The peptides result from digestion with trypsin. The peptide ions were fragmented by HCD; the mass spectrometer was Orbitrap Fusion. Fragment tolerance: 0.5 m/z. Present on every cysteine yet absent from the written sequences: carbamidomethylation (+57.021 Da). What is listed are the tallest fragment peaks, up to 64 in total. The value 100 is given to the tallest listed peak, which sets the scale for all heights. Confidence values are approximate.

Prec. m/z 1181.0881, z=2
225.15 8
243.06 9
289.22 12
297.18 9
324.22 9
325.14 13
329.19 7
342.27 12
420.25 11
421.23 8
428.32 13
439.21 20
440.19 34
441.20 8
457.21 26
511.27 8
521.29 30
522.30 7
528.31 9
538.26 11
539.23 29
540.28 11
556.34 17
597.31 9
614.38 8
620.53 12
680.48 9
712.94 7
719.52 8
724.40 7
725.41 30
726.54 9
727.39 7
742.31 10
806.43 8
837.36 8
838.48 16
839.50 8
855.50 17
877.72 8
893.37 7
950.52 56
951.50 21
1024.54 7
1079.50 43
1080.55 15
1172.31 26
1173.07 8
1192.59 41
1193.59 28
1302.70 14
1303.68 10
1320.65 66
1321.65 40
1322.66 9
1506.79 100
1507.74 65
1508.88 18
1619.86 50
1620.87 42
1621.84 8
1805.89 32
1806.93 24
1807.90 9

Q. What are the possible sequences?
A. QNVDVWLWQLEGSSVVTMGGR
Posterior probability: 0.99

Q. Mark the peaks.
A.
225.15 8 b2-H2O
243.06 9 b2
289.22 12 y3
297.18 9 ?
324.22 9 b3-H2O
325.14 13 b3-NH3
329.19 7 ?
342.27 12 b3
420.25 11 y4
421.23 8 ?
428.32 13 ?
439.21 20 b4-H2O
440.19 34 b4-NH3
441.20 8 b4-NH3 isotope
457.21 26 b4
511.27 8 ?
521.29 30 y5
522.30 7 y5 isotope
528.31 9 a5
538.26 11 b5-H2O
539.23 29 b5-NH3
540.28 11 b5-NH3 isotope
556.34 17 b5
597.31 9 ?
614.38 8 ?
620.53 12 y6
680.48 9 ?
712.94 7 ?
719.52 8 y7
724.40 7 b6-H2O
725.41 30 b6-NH3
726.54 9 b6-NH3 isotope
727.39 7 ?
742.31 10 b6
806.43 8 y8
837.36 8 b7-H2O
838.48 16 b7-NH3
839.50 8 b7-NH3 isotope
855.50 17 b7
877.72 8 ?
893.37 7 y9
950.52 56 y10
951.50 21 y10 isotope
1024.54 7 b8-NH3
1079.50 43 y11
1080.55 15 y11 isotope
1172.31 26 prec-H2O++
1173.07 8 ?
1192.59 41 y12
1193.59 28 y12 isotope
1302.70 14 y13-H2O
1303.68 10 ?
1320.65 66 y13
1321.65 40 y13 isotope
1322.66 9 ?
1506.79 100 y14
1507.74 65 y14 isotope
1508.88 18 ?
1619.86 50 y15
1620.87 42 y15 isotope
1621.84 8 ?
1805.89 32 y16
1806.93 24 y16 isotope
1807.90 9 ?

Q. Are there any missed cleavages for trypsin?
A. No site was missed.

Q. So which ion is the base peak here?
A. The signal at m/z 1506.79 is annotated y14: the last 14 residues (WQLEGSSVVTMGGR), charge 1+.

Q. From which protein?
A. 3-hydroxyanthranilate 3,4-dioxygenase (HAAO, P46952), residues 224 to 244.

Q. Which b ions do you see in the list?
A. b2, b3, b4, b5, b6 and b7.